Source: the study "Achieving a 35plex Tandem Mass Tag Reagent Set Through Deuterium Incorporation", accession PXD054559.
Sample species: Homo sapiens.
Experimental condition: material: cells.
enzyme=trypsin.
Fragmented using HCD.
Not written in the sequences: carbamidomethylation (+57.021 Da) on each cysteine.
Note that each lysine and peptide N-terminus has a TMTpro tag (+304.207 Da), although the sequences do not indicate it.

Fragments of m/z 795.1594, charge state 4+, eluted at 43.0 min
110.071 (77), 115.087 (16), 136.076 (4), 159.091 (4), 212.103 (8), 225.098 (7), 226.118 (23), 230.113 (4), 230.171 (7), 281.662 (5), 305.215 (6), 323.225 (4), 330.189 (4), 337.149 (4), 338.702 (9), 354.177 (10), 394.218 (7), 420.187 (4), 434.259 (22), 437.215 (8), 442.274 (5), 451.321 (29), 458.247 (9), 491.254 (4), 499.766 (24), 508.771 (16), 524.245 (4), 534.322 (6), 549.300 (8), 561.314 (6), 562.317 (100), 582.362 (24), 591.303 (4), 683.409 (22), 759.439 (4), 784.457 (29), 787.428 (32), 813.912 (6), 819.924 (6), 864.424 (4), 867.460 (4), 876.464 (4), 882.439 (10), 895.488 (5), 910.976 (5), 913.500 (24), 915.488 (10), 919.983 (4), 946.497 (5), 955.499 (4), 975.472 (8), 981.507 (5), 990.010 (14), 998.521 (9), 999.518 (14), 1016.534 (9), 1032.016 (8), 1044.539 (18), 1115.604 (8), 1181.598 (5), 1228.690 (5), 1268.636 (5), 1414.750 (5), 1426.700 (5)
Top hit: EQPQQTVIADHSLSASHMETTMK
P(correct): 99%
Formula: C122[13C]14H223N33[15N]4O45S2 | Calculated monoisotopic mass: 3176.6091 Da | Precursor error: -0.2 ppm | Explained intensity: 78% | Taxon: Homo sapiens
Ions assigned: immonium H at 110.071, int QT-H2O at 212.103, int HS at 225.098, int QP at 226.118, int QT at 230.113, whole tag at 305.215, int QPQ at 354.177, b1+ at 434.259, int IADH at 437.215, y1+ at 451.321, a2+ at 534.322, b2+ at 562.317, y2+ at 582.362, y7++ at 591.303, y3+ at 683.409, y4+ at 784.457, b4+ at 787.428, y12++ at 813.912, b12++ at 819.924, b13-H2O++ at 867.460, b13++ at 876.464, y13++ at 882.439, y5-H2O+ at 895.488, b14-H2O++ at 910.976, y5+ at 913.500, b5+ at 915.488, b14++ at 919.983, b15-H2O++ at 946.497, b15++ at 955.499, y15++ at 975.472, b16-H2O++ at 990.010, b6-H2O+ at 998.521, b6+ at 1016.534, y16++ at 1032.016, y6+ at 1044.539, b7+ at 1115.604, y7+ at 1181.598, b8+ at 1228.690, y8+ at 1268.636, b10+ at 1414.750, y10+ at 1426.700